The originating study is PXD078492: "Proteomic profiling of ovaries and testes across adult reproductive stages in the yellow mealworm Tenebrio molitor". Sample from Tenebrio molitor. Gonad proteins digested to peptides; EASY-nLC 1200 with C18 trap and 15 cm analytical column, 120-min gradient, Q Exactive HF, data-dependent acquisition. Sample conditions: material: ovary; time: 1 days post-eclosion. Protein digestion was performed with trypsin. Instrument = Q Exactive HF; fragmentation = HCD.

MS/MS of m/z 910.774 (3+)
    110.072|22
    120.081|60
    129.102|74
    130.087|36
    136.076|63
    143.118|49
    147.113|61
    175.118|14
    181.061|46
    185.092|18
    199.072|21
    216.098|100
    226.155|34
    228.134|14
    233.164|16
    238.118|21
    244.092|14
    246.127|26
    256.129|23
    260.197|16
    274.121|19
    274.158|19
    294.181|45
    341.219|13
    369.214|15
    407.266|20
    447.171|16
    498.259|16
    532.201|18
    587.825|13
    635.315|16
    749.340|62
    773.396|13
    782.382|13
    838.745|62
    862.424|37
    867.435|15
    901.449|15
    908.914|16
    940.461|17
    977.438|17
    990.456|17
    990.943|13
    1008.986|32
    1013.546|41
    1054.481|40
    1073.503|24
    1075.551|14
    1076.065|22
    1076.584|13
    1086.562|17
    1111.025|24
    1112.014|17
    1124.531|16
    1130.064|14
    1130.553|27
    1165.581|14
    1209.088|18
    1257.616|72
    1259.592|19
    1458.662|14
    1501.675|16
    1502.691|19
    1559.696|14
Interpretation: SQPSALEHFETSMRDPAFYQLFK via the M+1 peak
P(correct): 99%
Formula: C124H181N31O37S; Bonds covered: 11 of 22; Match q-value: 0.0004; Observed mass: 2729.300 Da (M+1 peak); Residues whose order the peaks leave open: S1-Q2, F9-D15, P16-Q20
Interpreted peaks: 216.098 b2, 129.102 y1-H2O, 1257.616 y21^2, 136.076 imm(Y), 838.745 y21^3, 147.113 y1, 120.081 imm(F), 294.181 y2, 1013.546 y8, 130.087 y1-NH3, 1008.986 y16^2, 1073.503 y17^2, 256.129 int(PSA), 110.072 imm(H), 199.072 b2-NH3, 238.118 int(PSA-H2O), 407.266 y3, 1209.088 y20^2, 940.461 y15^2, 635.315 int(PSALEH), 498.259 int(PSALE), 369.214 int(PSAL), 1165.581 y19^2, 1130.064 y18^2